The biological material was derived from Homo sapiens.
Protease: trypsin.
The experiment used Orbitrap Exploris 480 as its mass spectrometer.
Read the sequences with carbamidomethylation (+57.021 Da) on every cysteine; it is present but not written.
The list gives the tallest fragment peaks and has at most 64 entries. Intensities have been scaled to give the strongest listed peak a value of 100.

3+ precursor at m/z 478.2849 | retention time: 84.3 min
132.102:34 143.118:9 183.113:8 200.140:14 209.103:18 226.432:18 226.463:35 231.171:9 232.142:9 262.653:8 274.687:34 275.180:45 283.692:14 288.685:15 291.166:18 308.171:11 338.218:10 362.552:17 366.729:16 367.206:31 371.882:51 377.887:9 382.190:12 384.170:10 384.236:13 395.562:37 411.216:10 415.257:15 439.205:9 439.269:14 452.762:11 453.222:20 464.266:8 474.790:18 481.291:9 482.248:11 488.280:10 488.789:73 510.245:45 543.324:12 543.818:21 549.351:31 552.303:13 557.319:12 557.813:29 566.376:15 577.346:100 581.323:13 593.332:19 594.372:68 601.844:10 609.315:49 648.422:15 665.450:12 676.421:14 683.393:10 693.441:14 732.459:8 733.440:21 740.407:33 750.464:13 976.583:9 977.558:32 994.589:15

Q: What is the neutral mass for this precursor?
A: The calculation (m/z − 1.00728) × 3 returns 1431.833 Da.

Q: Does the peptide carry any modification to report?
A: Negative.

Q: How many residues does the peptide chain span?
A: 13 residues.

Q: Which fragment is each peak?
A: {"b5-NH3": 577.346, "b9-H2O 2+": 488.789, "b5": 594.372, "y1": 132.102, "y7": 740.407, "b9-NH3": 977.558, "b3-NH3": 367.206, "b10-NH3 2+": 557.813, "b7-NH3": 733.440, "int(PFHA)": 453.222, "b11-NH3 2+": 593.332, "int(HA)": 209.103, "b7-H2O 2+": 366.729, "a5": 566.376, "b8-H2O 2+": 415.257, "b5-H2O 2+": 288.685, "b9": 994.589, "y4": 439.269, "a2": 200.140, "b6-NH3": 676.421, "b6": 693.441, "b7": 750.464, "b3": 384.236, "b10-H2O 2+": 557.319, "a6": 665.450, "int(PFH)": 382.190, "int(HAV)": 308.171, "y6": 683.393, "b6-H2O 2+": 338.218, "b11 2+": 601.844, "b9-H2O": 976.583, "y2": 231.171, "b4-H2O 2+": 232.142, "b4": 481.291, "b4-NH3": 464.266, "b7-H2O": 732.459}

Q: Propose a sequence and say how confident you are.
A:
  QVRPIVGPFHAVL [0.99]